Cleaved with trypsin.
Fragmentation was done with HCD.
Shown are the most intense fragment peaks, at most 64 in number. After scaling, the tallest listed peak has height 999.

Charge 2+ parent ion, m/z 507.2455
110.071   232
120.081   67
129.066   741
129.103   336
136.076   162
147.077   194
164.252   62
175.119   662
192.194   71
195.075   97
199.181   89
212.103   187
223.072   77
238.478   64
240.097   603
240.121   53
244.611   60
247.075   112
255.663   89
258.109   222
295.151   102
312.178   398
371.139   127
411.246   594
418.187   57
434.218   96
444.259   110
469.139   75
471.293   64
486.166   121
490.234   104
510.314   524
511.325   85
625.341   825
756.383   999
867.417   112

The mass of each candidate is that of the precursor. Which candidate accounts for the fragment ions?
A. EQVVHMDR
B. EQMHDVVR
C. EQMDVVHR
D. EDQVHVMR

C

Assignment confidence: 0.99
Ion assignments:
* 175.119 = y1
* 312.178 = y2
* 411.246 = y3
* 510.314 = y4
* 255.663 = y4++
* 625.341 = y5
* 756.383 = y6
* 258.109 = b2
* 295.151 = y2-NH3
* 867.417 = y7-NH3
* 240.097 = b2-H2O
* 371.139 = b3-H2O
* 486.166 = b4-H2O
* 247.075 = int. MD
* 110.071 = immonium H